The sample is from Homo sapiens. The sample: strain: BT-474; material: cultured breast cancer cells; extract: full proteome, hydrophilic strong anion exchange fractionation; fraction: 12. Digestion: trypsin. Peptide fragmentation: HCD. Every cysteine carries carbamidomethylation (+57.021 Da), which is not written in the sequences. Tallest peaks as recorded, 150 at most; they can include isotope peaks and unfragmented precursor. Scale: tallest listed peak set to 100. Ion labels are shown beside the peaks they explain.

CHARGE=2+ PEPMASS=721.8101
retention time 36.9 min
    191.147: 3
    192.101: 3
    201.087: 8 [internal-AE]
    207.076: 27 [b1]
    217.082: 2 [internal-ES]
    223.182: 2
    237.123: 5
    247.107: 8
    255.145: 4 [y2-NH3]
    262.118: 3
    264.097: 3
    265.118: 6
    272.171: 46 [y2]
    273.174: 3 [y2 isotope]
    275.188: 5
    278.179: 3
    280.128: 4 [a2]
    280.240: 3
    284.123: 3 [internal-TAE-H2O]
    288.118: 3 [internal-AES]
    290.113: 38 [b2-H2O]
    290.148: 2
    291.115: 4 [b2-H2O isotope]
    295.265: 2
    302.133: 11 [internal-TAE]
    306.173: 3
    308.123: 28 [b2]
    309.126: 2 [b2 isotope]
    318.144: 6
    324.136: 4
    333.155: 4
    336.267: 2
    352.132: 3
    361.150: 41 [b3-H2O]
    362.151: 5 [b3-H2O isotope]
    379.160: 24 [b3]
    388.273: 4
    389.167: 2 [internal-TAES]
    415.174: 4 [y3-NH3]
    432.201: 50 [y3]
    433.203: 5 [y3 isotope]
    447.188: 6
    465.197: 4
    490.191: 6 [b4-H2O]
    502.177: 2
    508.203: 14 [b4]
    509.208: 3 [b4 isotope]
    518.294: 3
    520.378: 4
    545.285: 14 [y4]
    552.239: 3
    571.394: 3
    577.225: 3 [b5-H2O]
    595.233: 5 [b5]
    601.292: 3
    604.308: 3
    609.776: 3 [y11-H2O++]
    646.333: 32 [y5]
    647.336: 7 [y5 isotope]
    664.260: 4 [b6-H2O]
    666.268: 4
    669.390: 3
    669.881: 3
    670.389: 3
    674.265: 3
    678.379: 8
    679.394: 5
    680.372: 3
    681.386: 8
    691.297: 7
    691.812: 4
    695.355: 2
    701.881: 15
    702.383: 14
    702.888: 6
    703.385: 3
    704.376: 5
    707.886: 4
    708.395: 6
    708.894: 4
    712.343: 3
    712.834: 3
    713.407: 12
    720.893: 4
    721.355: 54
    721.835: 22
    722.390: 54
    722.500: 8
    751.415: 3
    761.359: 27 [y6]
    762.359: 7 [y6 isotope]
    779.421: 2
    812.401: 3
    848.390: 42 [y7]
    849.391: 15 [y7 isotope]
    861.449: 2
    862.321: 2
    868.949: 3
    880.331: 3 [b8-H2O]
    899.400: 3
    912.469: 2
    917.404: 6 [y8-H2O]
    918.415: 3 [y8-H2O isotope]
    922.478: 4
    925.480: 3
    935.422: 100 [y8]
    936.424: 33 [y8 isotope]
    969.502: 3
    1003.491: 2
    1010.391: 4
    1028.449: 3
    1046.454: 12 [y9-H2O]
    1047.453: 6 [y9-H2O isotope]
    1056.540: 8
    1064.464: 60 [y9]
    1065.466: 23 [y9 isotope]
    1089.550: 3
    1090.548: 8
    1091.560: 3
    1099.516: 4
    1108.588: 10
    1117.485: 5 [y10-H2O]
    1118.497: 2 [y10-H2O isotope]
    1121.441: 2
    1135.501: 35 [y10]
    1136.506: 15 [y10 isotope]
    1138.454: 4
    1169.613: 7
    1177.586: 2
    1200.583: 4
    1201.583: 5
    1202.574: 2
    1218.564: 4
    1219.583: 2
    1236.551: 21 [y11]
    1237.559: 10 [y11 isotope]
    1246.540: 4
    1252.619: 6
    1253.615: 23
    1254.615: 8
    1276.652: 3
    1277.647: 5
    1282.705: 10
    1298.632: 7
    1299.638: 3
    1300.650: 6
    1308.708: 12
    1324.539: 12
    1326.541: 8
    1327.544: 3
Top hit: [Carbamyl]-YTAESSDTLCPR
Conf.: high
Molecular formula: C58H91N17O24S; Theoretical neutral mass: 1441.6144 Da; Error: -6.0 ppm; Intensity explained: 58%; Cleavages seen: 10 of 11; Species: Homo sapiens; Observed mass: 1441.606 Da